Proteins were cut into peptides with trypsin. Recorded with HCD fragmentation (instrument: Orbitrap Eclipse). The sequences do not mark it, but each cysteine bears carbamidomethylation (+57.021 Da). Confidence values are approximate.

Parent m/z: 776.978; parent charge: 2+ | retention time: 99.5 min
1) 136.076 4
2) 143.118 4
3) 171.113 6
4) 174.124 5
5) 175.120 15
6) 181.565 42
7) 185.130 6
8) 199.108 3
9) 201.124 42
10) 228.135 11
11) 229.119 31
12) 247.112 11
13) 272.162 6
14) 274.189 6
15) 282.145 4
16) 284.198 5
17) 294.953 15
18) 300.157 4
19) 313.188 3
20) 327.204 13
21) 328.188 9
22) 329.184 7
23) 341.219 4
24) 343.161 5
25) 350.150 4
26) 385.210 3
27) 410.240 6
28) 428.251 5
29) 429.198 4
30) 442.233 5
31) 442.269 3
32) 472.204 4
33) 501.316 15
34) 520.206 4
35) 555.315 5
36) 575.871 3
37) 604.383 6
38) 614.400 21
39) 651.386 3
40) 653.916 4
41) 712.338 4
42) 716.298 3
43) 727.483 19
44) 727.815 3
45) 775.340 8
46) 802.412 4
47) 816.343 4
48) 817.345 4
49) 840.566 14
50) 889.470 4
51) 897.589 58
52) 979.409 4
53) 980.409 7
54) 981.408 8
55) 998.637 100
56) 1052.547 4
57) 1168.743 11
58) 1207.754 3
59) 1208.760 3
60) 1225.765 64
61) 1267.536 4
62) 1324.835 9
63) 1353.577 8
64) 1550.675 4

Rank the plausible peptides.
{"DIVGK[+42.0106]TGLLLNLVR": "almost certain, 99%"}

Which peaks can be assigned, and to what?
998.637 y9; 1225.765 y11; 897.589 y8; 201.124 a2; 229.119 b2; 614.400 y5; 727.483 y6; 175.120 y1; 501.316 y4; 840.566 y7; 327.204 int. VGK[+42.0106]; 1168.743 y10; 228.135 int. GK[+42.0106]; 1324.835 y12; 328.188 b3; 329.184 int. GK[+42.0106]T; 171.113 int. GL; 272.162 int. K[+42.0106]T; 604.383 y11-H2O^2; 274.189 y2; 555.315 b5; 284.198 int. GLL; 428.251 int. VGK[+42.0106]T; 341.219 int. LLN; 143.118 immonium K(ac); 653.916 y12-H2O^2; 1208.760 y11-H2O 13C; 575.871 y10-H2O^2; 1207.754 y11-H2O; 442.269 int. K[+42.0106]TGL; 385.210 b4

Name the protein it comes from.
GTPase-GDP dissociation stimulator BEM4 (BEM4, P39011), residues 50 to 63.

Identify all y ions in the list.
y1, y2, y4, y5, y6, y7, y8, y9, y10, y11 and y12.

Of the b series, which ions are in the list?
b2, b3, b4 and b5.